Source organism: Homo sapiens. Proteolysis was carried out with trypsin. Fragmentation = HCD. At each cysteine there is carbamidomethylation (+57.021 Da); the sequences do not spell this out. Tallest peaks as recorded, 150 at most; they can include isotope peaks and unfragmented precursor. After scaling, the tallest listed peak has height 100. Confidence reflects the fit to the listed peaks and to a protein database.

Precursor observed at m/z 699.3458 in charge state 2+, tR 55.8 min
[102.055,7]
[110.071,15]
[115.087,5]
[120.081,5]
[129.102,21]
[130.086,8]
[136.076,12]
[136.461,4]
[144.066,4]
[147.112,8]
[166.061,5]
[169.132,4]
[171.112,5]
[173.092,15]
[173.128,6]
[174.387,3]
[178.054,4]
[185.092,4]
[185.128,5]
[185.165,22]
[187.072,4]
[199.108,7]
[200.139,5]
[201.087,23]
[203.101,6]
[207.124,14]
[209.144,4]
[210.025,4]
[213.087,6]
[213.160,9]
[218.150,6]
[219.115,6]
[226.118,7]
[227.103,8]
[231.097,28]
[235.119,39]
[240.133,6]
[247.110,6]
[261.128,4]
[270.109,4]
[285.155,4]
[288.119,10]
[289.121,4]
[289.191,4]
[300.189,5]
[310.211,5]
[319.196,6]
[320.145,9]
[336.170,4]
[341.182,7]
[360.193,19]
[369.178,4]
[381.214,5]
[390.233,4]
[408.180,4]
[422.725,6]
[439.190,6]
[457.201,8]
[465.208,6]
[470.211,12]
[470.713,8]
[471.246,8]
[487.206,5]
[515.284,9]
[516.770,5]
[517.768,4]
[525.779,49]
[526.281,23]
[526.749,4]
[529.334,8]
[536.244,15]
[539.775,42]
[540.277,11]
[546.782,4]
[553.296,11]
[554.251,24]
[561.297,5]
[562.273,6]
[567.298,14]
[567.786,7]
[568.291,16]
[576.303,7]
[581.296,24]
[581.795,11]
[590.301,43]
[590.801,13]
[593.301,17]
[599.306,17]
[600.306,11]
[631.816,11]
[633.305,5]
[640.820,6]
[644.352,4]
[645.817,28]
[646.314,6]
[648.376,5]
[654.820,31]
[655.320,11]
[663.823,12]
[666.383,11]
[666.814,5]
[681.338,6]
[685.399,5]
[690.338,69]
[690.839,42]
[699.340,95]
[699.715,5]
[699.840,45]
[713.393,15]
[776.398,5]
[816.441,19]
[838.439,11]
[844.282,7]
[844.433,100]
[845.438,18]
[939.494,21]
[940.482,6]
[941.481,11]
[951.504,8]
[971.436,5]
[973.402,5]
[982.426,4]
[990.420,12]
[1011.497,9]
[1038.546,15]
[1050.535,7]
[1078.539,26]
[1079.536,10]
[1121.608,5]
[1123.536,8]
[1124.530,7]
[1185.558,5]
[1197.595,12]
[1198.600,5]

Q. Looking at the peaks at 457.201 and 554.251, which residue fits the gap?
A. Difference 97.050, in line with proline (P) (residue mass 97.053).

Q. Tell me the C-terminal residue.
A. Alanine, written A.

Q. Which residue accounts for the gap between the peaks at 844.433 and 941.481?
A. Spacing 97.048 -> proline (P), residue mass 97.053.

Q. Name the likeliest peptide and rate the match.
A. AESVGRIMPHTEA
ID confidence: 99%

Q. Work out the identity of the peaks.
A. 320.145 y3, 457.201 y4, 554.251 y5, 1011.497 y9, 1197.595 y11, 599.306 y11^2, 663.823 y12^2, 201.087 b2, 288.119 b3, 713.393 b7, 844.433 b8, 422.725 b8^2, 941.481 b9, 471.246 b9^2, 1078.539 b10, 539.775 b10^2, 590.301 b11^2, 654.820 b12^2, 439.190 y4-18, 536.244 y5-18, 546.782 y10-18^2, 270.109 b3-18, 369.178 b4-18, 581.296 b11-18^2, 645.817 b12-18^2, 173.092 a2, 685.399 a7, 816.441 a8, 690.338 parent-18^2, 699.340 parent^2, 203.101 internal TE-28, 207.124 internal PH-28, 213.087 internal TE-18, 231.097 internal TE, 235.119 internal PH, 465.208 internal PHTE, 102.055 E immonium, 110.071 H immonium, 289.121 b3 M+1, 540.277 b10^2 M+1, 581.795 b11-18^2 M+1, 590.801 b11^2 M+1, 646.314 b12-18^2 M+1, 655.320 b12^2 M+1, 690.839 parent-18^2 M+1, 699.840 parent^2 M+1, 845.438 b8 M+1, 1079.536 b10 M+1, 1198.600 y11 M+1

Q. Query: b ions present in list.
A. b2, b3, b7, b8, b9, b10, b11 and b12.